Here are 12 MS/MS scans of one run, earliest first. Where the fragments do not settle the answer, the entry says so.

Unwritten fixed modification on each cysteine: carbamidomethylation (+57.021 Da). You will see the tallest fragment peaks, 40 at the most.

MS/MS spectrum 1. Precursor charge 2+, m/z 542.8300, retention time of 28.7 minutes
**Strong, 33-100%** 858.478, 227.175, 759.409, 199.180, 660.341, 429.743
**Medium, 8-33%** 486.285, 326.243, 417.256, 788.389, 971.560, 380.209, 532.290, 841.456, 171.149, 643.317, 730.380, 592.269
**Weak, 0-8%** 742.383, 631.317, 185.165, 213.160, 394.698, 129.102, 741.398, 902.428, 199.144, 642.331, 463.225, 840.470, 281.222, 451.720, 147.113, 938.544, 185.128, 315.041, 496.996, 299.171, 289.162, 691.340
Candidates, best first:
1. ILVVQDRNK: 99%
Monoisotopic mass: 1083.6400 Da
Matched intensity: 86%
Assignments: 129.102 y1-H2O+, 147.113 y1+, 171.149 internal-VV-CO, 185.165 internal-LV-CO, 199.144 internal-VV, 199.180 a2+, 213.160 internal-LV, 227.175 b2+, 326.243 b3+, 380.209 y6++, 417.256 y3+, 429.743 y7++, 486.285 y8++, 642.331 y5-H2O+, 643.317 y5-NH3+, 660.341 y5+, 741.398 y6-H2O+, 742.383 y6-NH3+, 759.409 y6+, 840.470 y7-H2O+, 841.456 y7-NH3+, 858.478 y7+, 938.544 b8+, 971.560 y8+

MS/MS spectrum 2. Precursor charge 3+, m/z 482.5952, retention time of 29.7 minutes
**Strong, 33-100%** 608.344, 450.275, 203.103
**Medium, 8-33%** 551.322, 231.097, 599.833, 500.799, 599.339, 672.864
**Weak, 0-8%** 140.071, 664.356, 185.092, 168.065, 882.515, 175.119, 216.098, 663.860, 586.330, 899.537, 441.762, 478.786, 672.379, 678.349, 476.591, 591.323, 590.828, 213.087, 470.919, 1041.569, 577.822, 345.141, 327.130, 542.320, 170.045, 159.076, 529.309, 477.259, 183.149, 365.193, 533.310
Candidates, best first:
1. TENTTPITSRVAR: 99%
Monoisotopic mass: 1444.7634 Da
Matched intensity: 86%
Assignments: 175.119 y1+, 203.103 a2+, 213.087 b2-H2O+, 216.098 internal-NT, 231.097 b2+, 327.130 b3-H2O+, 345.141 b3+, 441.762 y8-NH3++, 450.275 y8++, 476.591 parent-H2O+++, 500.799 y9++, 542.320 y10-H2O++, 551.322 y10++, 599.339 y11-H2O++, 599.833 y11-NH3++, 608.344 y11++, 663.860 y12-H2O++, 664.356 y12-NH3++, 672.379 y6-NH3+, 672.864 y12++, 882.515 y8-NH3+, 899.537 y8+

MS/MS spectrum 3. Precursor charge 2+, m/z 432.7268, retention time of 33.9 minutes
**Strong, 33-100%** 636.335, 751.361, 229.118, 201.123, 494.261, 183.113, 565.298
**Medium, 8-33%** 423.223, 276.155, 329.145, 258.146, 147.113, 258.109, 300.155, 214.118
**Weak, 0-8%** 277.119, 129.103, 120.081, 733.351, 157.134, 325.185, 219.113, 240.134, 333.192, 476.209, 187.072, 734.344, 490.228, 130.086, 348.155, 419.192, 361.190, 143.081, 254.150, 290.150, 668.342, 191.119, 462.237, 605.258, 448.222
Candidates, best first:
1. LDAAAFQ(deam)K: 99%
Monoisotopic mass: 863.4389 Da
Matched intensity: 87%
Assignments: 120.081 F immonium, 129.103 y1-H2O+, 130.086 y1-NH3+, 143.081 internal-AA, 147.113 y1+, 187.072 internal-DA, 191.119 internal-AF-CO, 201.123 a2+, 214.118 internal-AAA, 219.113 internal-AF, 229.118 b2+, 258.109 internal-DAA, 258.146 y2-H2O+, 276.155 y2+, 277.119 internal-FQ(deam), 290.150 internal-AAF, 300.155 b3+, 329.145 internal-DAAA, 348.155 internal-AFQ(deam), 361.190 internal-AAAF, 419.192 internal-AAFQ(deam), 423.223 y3+, 494.261 y4+, 565.298 y5+, 636.335 y6+, 733.351 y7-H2O+, 751.361 y7+

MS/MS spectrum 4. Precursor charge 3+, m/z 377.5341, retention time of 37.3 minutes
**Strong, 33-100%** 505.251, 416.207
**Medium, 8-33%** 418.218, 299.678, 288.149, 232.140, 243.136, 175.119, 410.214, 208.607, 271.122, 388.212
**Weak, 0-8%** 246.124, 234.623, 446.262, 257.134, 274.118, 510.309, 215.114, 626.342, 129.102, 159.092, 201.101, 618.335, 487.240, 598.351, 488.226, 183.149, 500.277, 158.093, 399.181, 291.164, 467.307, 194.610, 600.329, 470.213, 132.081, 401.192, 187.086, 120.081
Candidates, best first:
1. MRQPLSWGR: 99%
Monoisotopic mass: 1129.5815 Da
Matched intensity: 81%
Assignments: 158.093 y1-NH3+, 159.092 W immonium, 175.119 y1+, 201.101 y3-NH3++, 208.607 b3++, 215.114 y2-NH3+, 232.140 y2+, 246.124 internal-SW-CO, 257.134 b4++, 271.122 b2-NH3+, 274.118 internal-SW, 288.149 b2+, 388.212 a3+, 399.181 b3-NH3+, 401.192 y3-NH3+, 416.207 b3+, 418.218 y3+, 487.240 y4-H2O+, 488.226 y4-NH3+, 500.277 y8++, 505.251 y4+, 598.351 a5+, 600.329 y5-H2O+, 618.335 y5+, 626.342 b5+

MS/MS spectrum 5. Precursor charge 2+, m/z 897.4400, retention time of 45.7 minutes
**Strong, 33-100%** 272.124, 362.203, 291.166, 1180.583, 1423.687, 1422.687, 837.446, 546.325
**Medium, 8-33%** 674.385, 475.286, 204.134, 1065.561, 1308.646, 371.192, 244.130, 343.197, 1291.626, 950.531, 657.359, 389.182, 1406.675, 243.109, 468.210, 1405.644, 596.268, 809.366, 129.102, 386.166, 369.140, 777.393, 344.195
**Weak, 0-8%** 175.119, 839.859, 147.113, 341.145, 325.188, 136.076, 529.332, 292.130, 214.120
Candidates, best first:
1. GDVVNQDDLYQALASGK at M+1: 90%
Monoisotopic mass: 1791.8639 Da
Matched intensity: 87%
Assignments: 129.102 y1-H2O+, 136.076 Y immonium, 147.113 y1+, 204.134 y2+, 214.120 internal-VN, 243.109 internal-NQ, 244.130 a3+, 272.124 b3+, 291.166 y3+, 292.130 internal-YQ, 343.197 a4+, 344.195 y4-H2O+, 362.203 y4+, 371.192 b4+, 468.210 b5-NH3+, 475.286 y5+, 546.325 y6+, 596.268 b6-NH3+, 657.359 y7-NH3+, 674.385 y7+, 837.446 y8+, 950.531 y9+, 1065.561 y10+, 1180.583 y11+, 1291.626 y12-NH3+, 1308.646 y12+, 1422.687 y13+, 1423.687 y13+ iso1

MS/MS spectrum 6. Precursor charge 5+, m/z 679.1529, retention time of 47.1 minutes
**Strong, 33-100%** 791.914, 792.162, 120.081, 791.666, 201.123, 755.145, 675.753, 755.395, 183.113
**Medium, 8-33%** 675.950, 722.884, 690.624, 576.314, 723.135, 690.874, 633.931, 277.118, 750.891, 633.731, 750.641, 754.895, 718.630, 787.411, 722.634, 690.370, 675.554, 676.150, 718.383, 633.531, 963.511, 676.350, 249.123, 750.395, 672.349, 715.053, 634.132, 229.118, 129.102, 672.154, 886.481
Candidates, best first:
1. EVFEETGIKSEFRSVLSIRQQHTNPGAFGK: 60%
2. something unlisted: 40%
Assignments: 120.081 F immonium, 129.102 y1-H2O+, 201.123 a2+, 229.118 b2+, 576.314 y6+, 633.531 y28^5, 633.731 y28^5 iso1, 633.931 y28^5 iso2, 634.132 y28^5 iso3, 675.554 parent-H2O^5, 675.753 parent-NH3^5, 675.950 parent-NH3^5 iso1, 676.150 parent-NH3^5 iso2, 676.350 parent-NH3^5 iso3, 715.053 y19+++, 718.383 y13-H2O++, 886.481 y24+++

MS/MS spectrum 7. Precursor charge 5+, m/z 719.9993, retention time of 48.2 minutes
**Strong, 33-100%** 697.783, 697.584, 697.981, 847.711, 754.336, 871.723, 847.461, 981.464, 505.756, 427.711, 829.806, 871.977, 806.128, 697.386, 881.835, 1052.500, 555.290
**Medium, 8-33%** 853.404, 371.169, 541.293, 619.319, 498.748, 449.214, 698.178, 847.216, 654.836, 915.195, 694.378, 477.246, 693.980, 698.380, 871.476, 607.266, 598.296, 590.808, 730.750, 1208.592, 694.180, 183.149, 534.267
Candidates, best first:
1. LPGYASHQVGVAGAVFDESTRKILVVQDRNKLK: 60%
2. something unlisted: 40%
Assignments: 183.149 a2+, 427.711 b8++, 477.246 b9++, 505.756 b10++, 555.290 b11++, 590.808 b12++, 619.319 b13++, 654.836 b14++, 697.386 y32^5, 697.584 y32^5 iso1, 697.783 y32^5 iso2, 697.981 y32^5 iso3, 806.128 y21+++, 829.806 y22+++, 881.835 y24+++

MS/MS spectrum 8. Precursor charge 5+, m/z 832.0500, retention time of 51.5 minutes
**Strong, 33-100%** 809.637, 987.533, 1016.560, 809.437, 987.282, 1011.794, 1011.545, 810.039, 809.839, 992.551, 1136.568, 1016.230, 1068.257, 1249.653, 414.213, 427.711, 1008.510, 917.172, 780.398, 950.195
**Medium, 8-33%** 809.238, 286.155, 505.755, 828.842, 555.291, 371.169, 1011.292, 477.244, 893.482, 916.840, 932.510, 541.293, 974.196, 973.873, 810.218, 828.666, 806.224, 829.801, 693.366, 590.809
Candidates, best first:
1. LPGYASHQVGVAGAVFDESTRKILVVQDRNKLKNMWK at M+1: 40%
2. LPGYASHQVGVAGAVFDESTRKILVVQDRNKLKN(deam)MWK: 5%
3. LPGYASHQVGVAGAVFDESTRKILVVQDRN(deam)KLKNMWK: 5%
4. something unlisted: 50%
Assignments (first sequence): 427.711 b8++, 477.244 b9++, 505.755 b10++, 555.291 b11++, 590.809 b12++, 809.238 y36^5, 809.437 y36^5 iso1, 809.637 y36^5 iso2, 809.839 y36^5 iso3, 916.840 y22+++, 917.172 y22+++ iso1, 992.551 y25+++, 1016.230 y26+++, 1016.560 y26+++ iso1, 1068.257 y28+++

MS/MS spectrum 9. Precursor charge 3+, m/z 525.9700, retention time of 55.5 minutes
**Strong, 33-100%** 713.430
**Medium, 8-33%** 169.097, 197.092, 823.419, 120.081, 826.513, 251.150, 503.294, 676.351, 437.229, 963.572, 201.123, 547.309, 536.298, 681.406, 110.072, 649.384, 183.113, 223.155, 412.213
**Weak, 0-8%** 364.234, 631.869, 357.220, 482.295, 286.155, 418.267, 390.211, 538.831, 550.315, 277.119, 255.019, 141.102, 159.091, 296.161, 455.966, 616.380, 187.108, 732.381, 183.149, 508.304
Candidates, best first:
1. (ac)-TAVWLHIPILQSR: 99%
Monoisotopic mass: 1574.8933 Da
Matched intensity: 65%
Assignments: 110.072 H immonium, 159.091 W immonium, 187.108 a2+, 197.092 b2-H2O+, 223.155 internal-LH-CO, 251.150 internal-LH, 286.155 internal-VW, 296.161 b3-H2O+, 357.220 y6++, 364.234 internal-LHI, 390.211 y3+, 437.229 internal-WLH, 482.295 y8++, 503.294 y4+, 536.298 internal-VWLH, 538.831 y9++, 550.315 internal-WLHI, 616.380 y5+, 631.869 y10++, 681.406 y11++, 713.430 y6+, 732.381 b6-H2O+, 826.513 y7+, 963.572 y8+
Further peaks fit a co-eluting peptide: EVFEETGIK, 2+, precursor 526.27. Ions: 418.267 y4+, 547.309 y5+, 676.351 y6+, 823.419 y7+

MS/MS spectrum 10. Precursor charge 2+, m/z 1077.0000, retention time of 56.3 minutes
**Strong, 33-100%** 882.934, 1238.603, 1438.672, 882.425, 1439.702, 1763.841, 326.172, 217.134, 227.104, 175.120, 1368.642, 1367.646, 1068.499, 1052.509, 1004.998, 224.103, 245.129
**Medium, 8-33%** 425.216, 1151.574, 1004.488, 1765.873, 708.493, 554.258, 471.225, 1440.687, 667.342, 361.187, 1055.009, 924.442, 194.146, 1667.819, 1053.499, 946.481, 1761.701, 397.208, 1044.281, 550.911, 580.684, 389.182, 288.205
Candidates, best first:
1. GSPFPEVAESVQQELESYR at M+1: 90%
Monoisotopic mass: 2151.0120 Da
Matched intensity: 78%
Assignments: 175.120 y1+, 217.134 internal-PF-CO, 224.103 b3-H2O+, 227.104 internal-PE, 245.129 internal-PF, 326.172 internal-PEV, 361.187 a4+, 389.182 b4+, 397.208 internal-PEVA, 425.216 y3+, 471.225 internal-PFPE, 554.258 y4+, 667.342 y5+, 882.425 y15++, 882.934 y15++ iso1, 924.442 y7+, 1004.488 y17++, 1004.998 y17++ iso1, 1052.509 y8+, 1151.574 y9+, 1238.603 y10+, 1367.646 y11+, 1368.642 y11+ iso1, 1438.672 y12+, 1763.841 y15+

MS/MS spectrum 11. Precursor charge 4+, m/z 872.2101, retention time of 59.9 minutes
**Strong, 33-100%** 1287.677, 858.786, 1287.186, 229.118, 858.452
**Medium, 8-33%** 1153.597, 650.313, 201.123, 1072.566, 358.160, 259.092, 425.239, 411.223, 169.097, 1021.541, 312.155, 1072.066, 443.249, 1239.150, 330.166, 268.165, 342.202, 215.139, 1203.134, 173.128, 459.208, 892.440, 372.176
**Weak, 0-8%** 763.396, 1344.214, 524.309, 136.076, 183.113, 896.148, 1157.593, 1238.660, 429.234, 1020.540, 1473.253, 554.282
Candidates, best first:
1. IDLTVEELPAVYTGLFYKLYHKELPENYK: 99%
Monoisotopic mass: 3484.8170 Da
Matched intensity: 93%
Assignments: 136.076 Y immonium, 169.097 internal-PA, 201.123 a2+, 215.139 internal-LT, 229.118 b2+, 259.092 internal-EE, 268.165 internal-PAV, 312.155 internal-DLT-H2O, 330.166 internal-DLT, 342.202 b3+, 358.160 internal-VEE, 372.176 internal-EEL, 411.223 internal-ELPA, 425.239 b4-H2O+, 429.234 internal-DLTV, 443.249 b4+, 459.208 internal-TVEE, 524.309 b5-H2O+, 650.313 y5+, 763.396 y6+, 858.452 y21+++, 858.786 y21+++ iso1, 892.440 y7+, 896.148 y22+++, 1020.540 y8+, 1021.541 y16++, 1072.066 y17++, 1072.566 y17++ iso1, 1153.597 y18++, 1157.593 y9+, 1203.134 y19++, 1238.660 y20++, 1287.186 y21++, 1287.677 y21++ iso1

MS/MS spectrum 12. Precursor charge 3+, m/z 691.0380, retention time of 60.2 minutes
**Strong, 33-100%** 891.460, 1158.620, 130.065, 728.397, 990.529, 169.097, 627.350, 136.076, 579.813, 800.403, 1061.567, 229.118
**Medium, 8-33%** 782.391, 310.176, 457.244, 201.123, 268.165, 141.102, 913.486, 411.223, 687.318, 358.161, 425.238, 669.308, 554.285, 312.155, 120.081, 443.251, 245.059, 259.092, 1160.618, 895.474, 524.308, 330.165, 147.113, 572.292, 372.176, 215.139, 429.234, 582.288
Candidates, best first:
1. IDLTVEELPAVYTGLFYK: 98%
Monoisotopic mass: 2070.0925 Da
Matched intensity: 85%
Assignments: 120.081 F immonium, 136.076 Y immonium, 141.102 internal-PA-CO, 147.113 y1+, 169.097 internal-PA, 201.123 a2+, 215.139 internal-LT, 229.118 b2+, 259.092 internal-EE, 268.165 internal-PAV, 310.176 y2+, 312.155 internal-DLT-H2O, 330.165 internal-DLT, 358.161 internal-VEE, 372.176 internal-EEL, 411.223 internal-ELPA, 425.238 b4-H2O+, 429.234 internal-DLTV, 443.251 b4+, 457.244 y3+, 524.308 b5-H2O+, 579.813 y10++, 627.350 y5+, 728.397 y6+, 782.391 b7-H2O+, 800.403 b7+, 891.460 y7+, 895.474 b8-H2O+, 913.486 b8+, 990.529 y8+, 1061.567 y9+, 1158.620 y10+

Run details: Organism(s): Homo sapiens. Protease: trypsin. Spectra were acquired by HCD fragmentation.